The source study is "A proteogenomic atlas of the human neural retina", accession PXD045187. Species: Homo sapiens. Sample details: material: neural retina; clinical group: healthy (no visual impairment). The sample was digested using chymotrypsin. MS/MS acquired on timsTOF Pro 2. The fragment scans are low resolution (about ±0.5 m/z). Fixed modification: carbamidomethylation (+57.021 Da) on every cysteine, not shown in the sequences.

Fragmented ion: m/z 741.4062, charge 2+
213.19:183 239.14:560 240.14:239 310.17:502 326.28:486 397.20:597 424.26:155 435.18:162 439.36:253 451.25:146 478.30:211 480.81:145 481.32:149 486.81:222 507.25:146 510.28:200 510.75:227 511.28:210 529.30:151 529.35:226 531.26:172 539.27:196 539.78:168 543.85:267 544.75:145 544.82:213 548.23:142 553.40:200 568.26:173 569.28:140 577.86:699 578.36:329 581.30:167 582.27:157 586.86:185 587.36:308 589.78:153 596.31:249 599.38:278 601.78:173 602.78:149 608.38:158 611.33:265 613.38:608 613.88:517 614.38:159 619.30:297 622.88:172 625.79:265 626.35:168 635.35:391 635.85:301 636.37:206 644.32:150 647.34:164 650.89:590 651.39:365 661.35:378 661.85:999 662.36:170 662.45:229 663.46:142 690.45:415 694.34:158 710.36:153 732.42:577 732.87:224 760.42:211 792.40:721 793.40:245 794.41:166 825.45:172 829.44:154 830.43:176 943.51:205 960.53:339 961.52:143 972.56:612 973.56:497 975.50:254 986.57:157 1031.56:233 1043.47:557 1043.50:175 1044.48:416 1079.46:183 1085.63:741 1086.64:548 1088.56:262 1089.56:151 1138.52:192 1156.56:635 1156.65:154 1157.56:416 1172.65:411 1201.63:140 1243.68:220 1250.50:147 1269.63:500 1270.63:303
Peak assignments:
b2	213.19
y2	239.14
y3	310.17
b3	326.28
y4	397.20
b4	439.36
y5	510.28
b5	553.40
y12(2+)	635.35
b13(2+)	650.89
b6	690.45
precursor-H2O(2+)	732.42
y8	792.40
y8 M+1	793.40
b9	972.56
y10	1043.47
b10	1085.63
b10 M+1	1086.64
y11-H2O	1138.52
y11	1156.56
b11	1172.65
b12	1243.68
y12	1269.63
y12 M+1	1270.63
Proposed sequence: VIILNHPGQISAGY
How sure: 99%
Calculated mass: 1480.8038 Da | Intensity explained: 37% | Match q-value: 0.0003 | Observed mass: 1480.798 Da | Peptide ends: one end was not made by the enzyme